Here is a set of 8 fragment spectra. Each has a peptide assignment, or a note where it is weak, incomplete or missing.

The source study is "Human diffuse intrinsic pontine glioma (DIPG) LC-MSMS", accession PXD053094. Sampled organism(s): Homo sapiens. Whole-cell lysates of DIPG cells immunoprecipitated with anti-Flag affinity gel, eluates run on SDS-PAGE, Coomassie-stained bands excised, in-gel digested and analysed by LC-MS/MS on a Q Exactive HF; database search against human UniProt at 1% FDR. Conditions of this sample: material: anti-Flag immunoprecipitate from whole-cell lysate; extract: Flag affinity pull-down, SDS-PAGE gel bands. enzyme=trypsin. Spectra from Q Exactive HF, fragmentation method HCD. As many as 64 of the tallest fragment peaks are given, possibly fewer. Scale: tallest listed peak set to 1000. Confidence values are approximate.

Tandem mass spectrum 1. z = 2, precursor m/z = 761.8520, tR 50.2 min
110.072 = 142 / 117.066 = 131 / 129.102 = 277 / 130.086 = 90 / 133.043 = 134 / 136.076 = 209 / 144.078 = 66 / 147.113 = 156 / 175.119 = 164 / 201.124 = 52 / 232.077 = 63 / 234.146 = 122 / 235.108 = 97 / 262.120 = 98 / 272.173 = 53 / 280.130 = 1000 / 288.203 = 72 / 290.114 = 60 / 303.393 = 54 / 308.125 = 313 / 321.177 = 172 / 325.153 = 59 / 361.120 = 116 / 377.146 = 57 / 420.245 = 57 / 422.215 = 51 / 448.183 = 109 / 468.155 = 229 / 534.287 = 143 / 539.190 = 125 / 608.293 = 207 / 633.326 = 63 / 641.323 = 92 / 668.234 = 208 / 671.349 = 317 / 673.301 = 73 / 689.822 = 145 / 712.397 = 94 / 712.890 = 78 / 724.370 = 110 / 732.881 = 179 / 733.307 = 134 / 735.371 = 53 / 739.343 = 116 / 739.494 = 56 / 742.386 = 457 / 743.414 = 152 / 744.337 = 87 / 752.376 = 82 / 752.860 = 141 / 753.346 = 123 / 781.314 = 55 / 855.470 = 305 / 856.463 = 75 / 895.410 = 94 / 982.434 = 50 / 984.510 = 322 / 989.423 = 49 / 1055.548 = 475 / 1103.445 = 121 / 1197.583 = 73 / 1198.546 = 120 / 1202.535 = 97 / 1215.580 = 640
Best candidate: [Carbamyl]-SYC[Propionamide]AEIAHNVSSK
Est. probability: 90%
Calculated monoisotopic mass: 1521.6882 Da
Precursor error: +0.8 ppm
Ion assignments: 147.113 (y1 +K); 234.146 (y2 +S); 321.177 (y3 +S); 420.245 (y4 +V); 534.287 (y5 +N); 671.349 (y6 +H); 742.386 (y7 +A); 855.470 (y8 +I); 984.510 (y9 +E); 1055.548 (y10 +A); 468.155 (b3 +[Carbamyl]-SYC[Propionamide]); 539.190 (b4 +A); 668.234 (b5 +E); 781.314 (b6 +I); 989.423 (b8 +AH); 1103.445 (b9 +N); 1202.535 (b10 +V); 129.102 (y1-H2O); 130.086 (y1-NH3); 724.370 (y7-H2O); 753.346 (p-NH3++); 422.215 (AHNV internal); 110.072 (imm. H); 136.076 (imm. Y)

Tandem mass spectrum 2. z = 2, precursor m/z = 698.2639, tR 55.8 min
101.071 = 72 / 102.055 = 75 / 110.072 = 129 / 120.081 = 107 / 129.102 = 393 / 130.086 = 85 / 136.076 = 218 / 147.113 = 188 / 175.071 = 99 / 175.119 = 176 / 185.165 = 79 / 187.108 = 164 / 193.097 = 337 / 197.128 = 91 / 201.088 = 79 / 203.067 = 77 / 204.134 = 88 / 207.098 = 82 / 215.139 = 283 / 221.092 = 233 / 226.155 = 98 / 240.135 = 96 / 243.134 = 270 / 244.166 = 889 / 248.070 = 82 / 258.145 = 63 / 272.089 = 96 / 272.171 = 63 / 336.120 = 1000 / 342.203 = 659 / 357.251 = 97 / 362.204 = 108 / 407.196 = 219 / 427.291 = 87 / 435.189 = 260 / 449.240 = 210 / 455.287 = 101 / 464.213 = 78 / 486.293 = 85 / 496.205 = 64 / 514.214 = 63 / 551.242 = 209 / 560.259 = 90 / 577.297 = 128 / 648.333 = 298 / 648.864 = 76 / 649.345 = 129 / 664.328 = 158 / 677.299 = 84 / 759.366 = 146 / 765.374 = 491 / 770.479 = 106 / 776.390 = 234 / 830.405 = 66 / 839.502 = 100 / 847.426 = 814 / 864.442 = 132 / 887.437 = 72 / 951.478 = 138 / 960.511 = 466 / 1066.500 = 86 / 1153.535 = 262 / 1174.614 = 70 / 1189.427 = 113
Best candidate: not identified

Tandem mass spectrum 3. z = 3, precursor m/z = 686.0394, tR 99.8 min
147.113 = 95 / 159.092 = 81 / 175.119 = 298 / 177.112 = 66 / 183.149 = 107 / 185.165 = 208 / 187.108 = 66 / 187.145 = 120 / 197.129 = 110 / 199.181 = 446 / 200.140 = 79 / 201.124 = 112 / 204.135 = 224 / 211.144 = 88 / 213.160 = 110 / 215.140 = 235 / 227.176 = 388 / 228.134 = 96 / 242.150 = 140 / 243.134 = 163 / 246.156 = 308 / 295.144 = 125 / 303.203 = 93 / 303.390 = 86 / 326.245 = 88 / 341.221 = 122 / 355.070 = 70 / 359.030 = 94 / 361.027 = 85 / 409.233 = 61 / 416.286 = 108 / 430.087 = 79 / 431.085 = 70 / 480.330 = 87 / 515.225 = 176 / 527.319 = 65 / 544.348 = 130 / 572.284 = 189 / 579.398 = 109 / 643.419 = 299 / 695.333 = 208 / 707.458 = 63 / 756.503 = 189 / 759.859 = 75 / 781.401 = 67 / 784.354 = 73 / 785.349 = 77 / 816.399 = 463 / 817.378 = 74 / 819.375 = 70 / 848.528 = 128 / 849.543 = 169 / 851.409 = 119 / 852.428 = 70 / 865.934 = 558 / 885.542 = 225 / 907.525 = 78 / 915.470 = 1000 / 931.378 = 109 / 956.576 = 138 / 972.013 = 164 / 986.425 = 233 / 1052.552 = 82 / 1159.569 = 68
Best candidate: ILVVIEPLLIDEDYYAR, carrying a sodium ion in place of a proton (+21.982 Da) at an undetermined site
Est. probability: 90%
Ion assignments: 175.119 (y1 +R); 246.156 (y2 +A); 572.284 (y4 +YY); 931.378 (y7 +DED); 759.859 (y12++); 816.399 (y13++ +I); 865.934 (y14++ +V); 915.470 (y15++ +V); 972.013 (y16++ +L); 227.176 (b2 +IL); 326.245 (b3 +V); 199.181 (a2); 183.149 (PL-CO internal); 185.165 (LV-CO internal); 211.144 (PL internal); 213.160 (LV internal)

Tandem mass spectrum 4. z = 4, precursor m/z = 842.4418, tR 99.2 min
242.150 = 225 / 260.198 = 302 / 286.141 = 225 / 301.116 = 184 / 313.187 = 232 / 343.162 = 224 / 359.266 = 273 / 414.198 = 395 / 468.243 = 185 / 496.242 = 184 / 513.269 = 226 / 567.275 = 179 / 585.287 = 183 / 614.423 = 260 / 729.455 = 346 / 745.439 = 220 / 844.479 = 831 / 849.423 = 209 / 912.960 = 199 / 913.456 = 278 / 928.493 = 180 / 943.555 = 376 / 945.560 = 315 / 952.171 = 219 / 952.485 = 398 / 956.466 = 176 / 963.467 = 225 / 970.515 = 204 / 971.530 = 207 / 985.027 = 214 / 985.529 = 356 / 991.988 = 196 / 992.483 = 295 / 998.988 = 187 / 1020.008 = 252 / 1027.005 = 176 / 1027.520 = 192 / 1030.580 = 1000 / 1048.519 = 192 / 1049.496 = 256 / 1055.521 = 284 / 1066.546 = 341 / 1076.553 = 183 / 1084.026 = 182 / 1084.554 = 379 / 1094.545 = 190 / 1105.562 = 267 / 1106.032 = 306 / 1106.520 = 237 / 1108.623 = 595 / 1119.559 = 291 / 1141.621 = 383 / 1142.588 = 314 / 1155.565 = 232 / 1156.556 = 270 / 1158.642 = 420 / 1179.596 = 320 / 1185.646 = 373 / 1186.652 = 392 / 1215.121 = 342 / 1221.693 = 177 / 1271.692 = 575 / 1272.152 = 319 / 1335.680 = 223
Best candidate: VADNLAIQLAAVTEDKYEILQSVDDAAIVIK with a calcium ion in place of two protons (+37.947 Da); the site is not settled
Est. probability: 90%
Ion assignments: 260.198 (y2 +IK); 359.266 (y3 +V); 614.423 (y6 +AAI); 729.455 (y7 +D); 844.479 (y8 +D); 943.555 (y9 +V); 1030.580 (y10 +S); 1158.642 (y11 +Q); 1094.545 (y19++); 1179.596 (y21++ +AV); 1215.121 (y22++ +A); 1335.680 (y24++ +QL); 928.493 (y25+++ +I); 952.171 (y26+++ +A); 286.141 (b3 +VAD); 513.269 (b5 +NL); 991.988 (b18++); 1048.519 (b19++ +I); 1141.621 (y11-NH3); 496.242 (b5-NH3); 567.275 (b6-NH3); 242.150 (AAV internal); 301.116 (ADN internal); 313.187 (AIQ internal); 343.162 (DNL internal); 414.198 (ADNL internal); 992.483 (b18++ isotope)

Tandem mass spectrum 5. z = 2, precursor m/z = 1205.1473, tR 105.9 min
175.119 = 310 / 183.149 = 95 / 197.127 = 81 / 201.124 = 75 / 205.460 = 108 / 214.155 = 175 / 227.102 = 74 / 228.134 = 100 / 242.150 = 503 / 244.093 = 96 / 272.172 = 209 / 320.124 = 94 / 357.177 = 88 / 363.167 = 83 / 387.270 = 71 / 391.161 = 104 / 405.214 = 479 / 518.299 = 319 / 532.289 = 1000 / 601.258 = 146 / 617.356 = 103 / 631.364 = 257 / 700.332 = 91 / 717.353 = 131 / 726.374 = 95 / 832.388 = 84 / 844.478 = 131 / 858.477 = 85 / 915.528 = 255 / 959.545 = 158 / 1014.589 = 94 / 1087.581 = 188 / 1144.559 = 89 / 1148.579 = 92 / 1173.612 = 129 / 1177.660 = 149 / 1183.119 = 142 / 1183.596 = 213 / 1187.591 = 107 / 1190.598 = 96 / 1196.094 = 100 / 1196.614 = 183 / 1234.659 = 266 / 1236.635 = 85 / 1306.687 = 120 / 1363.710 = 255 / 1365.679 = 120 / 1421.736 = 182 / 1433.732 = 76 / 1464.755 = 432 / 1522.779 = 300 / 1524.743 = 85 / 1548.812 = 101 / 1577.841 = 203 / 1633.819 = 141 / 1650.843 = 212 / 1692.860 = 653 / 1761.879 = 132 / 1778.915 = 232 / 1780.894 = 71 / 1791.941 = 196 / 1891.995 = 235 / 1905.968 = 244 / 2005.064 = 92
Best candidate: [Carbamidomethyl]-LAYLLQQTDEYVANLTELVR
Est. probability: 70%
Ion assignments: 175.119 (y1 +R); 387.270 (y3 +LV); 617.356 (y5 +TE); 844.478 (y7 +NL); 915.528 (y8 +A); 1014.589 (y9 +V); 1177.660 (y10 +Y); 1306.687 (y11 +E); 1421.736 (y12 +D); 1522.779 (y13 +T); 1650.843 (y14 +Q); 1778.915 (y15 +Q); 1891.995 (y16 +L); 2005.064 (y17 +L); 242.150 (b2 +[Carbamidomethyl]-LA); 405.214 (b3 +Y); 518.299 (b4 +L); 1633.819 (y14-NH3); 1761.879 (y15-NH3); 214.155 (a2); 1196.614 (p-NH3++)

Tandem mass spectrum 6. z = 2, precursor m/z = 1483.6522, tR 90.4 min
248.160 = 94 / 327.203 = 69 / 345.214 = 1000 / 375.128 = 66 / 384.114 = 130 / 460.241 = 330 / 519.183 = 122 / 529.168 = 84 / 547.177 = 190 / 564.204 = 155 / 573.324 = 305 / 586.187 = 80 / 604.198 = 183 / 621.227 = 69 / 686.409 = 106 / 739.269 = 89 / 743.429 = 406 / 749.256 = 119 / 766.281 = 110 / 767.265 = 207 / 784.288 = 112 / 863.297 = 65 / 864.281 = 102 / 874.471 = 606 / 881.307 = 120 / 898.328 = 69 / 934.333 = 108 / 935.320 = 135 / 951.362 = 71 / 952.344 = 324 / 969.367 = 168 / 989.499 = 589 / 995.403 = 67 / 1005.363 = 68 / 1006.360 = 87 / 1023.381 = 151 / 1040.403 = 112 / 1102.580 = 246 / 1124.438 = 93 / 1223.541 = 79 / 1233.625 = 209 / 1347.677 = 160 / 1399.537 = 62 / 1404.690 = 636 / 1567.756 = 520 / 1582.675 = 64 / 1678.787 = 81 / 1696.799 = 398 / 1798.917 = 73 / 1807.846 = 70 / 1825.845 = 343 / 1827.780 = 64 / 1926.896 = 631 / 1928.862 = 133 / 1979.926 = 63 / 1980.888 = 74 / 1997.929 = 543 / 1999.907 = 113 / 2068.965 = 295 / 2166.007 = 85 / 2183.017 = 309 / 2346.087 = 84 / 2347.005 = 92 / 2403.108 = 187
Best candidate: FGSWMTDTMAPSADSRVWYMDGYYK with an M+1 precursor
Est. probability: 60%
Alternatives: M[Oxidation]ELPQRDVFSGSDTDPDMAFC[Propionamide]KSFR, probability 15%
The fragments do not clearly separate these candidates.
Ion assignments, taking the likeliest candidate: 1582.675 (y12)

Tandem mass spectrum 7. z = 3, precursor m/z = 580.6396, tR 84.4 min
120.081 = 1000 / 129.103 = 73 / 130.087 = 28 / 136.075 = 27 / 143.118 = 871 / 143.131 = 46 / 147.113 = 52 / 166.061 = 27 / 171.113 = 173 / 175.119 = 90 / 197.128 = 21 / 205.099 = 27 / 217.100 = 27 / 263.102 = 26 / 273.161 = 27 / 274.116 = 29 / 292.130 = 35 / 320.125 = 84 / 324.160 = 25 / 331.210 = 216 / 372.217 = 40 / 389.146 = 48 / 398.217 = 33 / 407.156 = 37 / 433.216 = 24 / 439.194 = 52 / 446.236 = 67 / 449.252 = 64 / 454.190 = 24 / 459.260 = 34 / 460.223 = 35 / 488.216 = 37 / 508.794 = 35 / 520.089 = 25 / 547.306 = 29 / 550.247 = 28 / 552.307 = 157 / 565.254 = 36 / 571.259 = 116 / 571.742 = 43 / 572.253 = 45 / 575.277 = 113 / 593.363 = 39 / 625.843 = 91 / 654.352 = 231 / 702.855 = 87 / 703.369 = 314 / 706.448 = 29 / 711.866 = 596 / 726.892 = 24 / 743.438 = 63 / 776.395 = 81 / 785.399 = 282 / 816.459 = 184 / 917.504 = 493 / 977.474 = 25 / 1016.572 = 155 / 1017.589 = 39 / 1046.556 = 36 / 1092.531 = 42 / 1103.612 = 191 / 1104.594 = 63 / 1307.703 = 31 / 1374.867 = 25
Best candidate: GIFN[Deamidated]GFSVTLKEDGVR
Est. probability: 99%
Calculated monoisotopic mass: 1738.8890 Da
Precursor error: +4.6 ppm
Ion assignments: 175.119 (y1 +R); 331.210 (y3 +GV); 446.236 (y4 +D); 575.277 (y5 +E); 703.369 (y6 +K); 816.459 (y7 +L); 917.504 (y8 +T); 459.260 (y8++); 1016.572 (y9 +V); 508.794 (y9++); 1103.612 (y10 +S); 552.307 (y10++); 625.843 (y11++ +F); 1307.703 (y12 +G); 654.352 (y12++); 711.866 (y13++ +N[Deamidated]); 785.399 (y14++ +F); 171.113 (b2 +GI); 702.855 (y13-H2O++); 776.395 (y14-H2O++); 143.118 (a2); 205.099 (GF internal); 263.102 (FN[Deamidated] internal); 292.130 (GFS internal); 320.125 (FN[Deamidated]G internal); 407.156 (N[Deamidated]GFS internal); 120.081 (imm. F)

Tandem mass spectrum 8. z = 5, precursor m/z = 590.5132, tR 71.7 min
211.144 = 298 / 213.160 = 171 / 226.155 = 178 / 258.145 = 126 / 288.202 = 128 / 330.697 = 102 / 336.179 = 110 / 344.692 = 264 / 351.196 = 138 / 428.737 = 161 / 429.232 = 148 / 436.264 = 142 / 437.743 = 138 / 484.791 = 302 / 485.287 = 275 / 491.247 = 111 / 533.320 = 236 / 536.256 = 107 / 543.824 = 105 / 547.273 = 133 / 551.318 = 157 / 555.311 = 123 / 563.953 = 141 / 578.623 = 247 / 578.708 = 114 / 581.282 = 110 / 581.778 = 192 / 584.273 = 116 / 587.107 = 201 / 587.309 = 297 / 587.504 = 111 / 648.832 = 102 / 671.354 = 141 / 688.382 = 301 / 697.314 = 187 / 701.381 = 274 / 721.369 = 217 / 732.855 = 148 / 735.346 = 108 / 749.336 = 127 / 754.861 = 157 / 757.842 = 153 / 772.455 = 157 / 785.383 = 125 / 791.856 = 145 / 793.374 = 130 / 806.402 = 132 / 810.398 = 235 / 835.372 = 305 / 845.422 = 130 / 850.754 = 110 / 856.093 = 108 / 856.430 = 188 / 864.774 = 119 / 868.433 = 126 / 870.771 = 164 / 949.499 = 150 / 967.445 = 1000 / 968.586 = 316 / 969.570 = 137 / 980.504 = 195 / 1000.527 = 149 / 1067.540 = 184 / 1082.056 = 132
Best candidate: KPLPDHVSIVEPKDEILPTTPISEQK with a calcium ion in place of two protons (+37.947 Da) (unlocalised)
Est. probability: 40%
Ion assignments: 491.247 (y4); 701.381 (y6 +PI); 351.196 (y6++); 1000.527 (y9 +PTT); 754.861 (y13++); 578.623 (y15+++ +PK); 721.369 (y19+++); 870.771 (y23+++); 226.155 (b2 +KP); 551.318 (b5 +LPD); 688.382 (b6 +H); 344.692 (b6++); 437.743 (b8++ +VS); 543.824 (b10++ +IV); 258.145 (y2-NH3); 587.309 (y5-NH3); 810.398 (y14-NH3++); 671.354 (b6-NH3); 336.179 (b6-NH3++); 428.737 (b8-H2O++); 429.232 (b8-NH3++); 587.107 (p-NH3^5)